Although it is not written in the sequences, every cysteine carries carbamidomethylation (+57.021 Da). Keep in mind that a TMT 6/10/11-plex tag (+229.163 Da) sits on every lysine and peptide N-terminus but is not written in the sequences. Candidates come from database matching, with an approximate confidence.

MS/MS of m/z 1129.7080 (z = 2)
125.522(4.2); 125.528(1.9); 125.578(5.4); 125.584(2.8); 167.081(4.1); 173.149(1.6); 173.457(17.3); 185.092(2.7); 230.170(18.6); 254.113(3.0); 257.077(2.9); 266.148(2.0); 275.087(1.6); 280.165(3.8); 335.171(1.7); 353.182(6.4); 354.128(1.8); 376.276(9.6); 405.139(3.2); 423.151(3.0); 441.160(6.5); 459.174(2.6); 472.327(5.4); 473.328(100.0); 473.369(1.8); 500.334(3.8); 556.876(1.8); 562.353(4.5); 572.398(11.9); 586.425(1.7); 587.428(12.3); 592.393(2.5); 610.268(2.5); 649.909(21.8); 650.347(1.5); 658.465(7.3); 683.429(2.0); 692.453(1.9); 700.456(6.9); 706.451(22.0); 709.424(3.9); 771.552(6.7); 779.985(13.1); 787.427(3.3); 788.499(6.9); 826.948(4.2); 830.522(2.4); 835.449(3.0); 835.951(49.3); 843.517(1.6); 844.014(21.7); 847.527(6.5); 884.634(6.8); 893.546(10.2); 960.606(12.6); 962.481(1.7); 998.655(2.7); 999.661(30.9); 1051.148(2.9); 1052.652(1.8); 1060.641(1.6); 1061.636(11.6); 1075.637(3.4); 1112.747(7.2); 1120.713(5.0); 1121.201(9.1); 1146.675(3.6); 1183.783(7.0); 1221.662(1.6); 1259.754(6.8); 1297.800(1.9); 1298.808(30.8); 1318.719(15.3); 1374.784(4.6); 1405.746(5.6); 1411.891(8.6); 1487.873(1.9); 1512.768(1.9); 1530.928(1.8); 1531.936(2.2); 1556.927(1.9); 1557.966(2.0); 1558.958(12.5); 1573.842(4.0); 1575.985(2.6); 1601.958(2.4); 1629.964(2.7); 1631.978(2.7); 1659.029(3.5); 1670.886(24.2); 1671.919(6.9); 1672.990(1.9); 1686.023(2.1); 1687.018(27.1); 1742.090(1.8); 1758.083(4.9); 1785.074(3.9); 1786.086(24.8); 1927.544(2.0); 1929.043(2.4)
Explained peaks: y(1)+ +K (376.28), y(2)+ +P (473.33), y(3)+ +V (572.40), y(4)+ +Q (700.46), y(5)+ +F (847.53), y(6)+ +L (960.61), y(7)+ +D (1075.64), y(8)+ +A (1146.68), y(9)+ +I (1259.75), y(10)+ +D (1374.78), y(11)+ +L (1487.87), b(1)+ +K (587.43), b(2)+ +A (658.47), b(3)+ +L (771.55), b(4)+ +L (884.63), b(5)+ +D (999.66), b(6)+ +I (1112.75), b(7)+ +A (1183.78), b(7)++ (592.39), b(8)+ +D (1298.81), b(8)++ (649.91), b(9)+ +L (1411.89), b(9)++ (706.45), b(10)+ +F (1558.96), b(10)++ (779.99), b(11)+ +Q (1687.02), b(11)++ (844.01), b(12)+ +V (1786.09), b(12)++ (893.55), y(4)-NH3+ (683.43), a(11)+ (1659.03), a(12)+ (1758.08), precursor-H2O++ (1120.71), precursor-NH3++ (1121.20), intact tag (230.17)
Assignment: KALLDIADLFQVPK (99%)
Modified residues: only the fixed ones | Formula: C98[13C]12H183N20[15N]3O26 | Theoretical neutral mass: 2257.4018 Da | Bonds covered: 13 of 13 | Taxon: Homo sapiens | Observed mass: 2257.401 Da | Stretches of unproven order: none

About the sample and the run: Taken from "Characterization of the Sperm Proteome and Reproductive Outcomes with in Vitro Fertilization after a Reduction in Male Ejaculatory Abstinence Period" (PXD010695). The sample was obtained from Homo sapiens. Proteins were subjected to digestion with trypsin. Fragmentation was carried out by HCD, with Orbitrap Fusion as the instrument.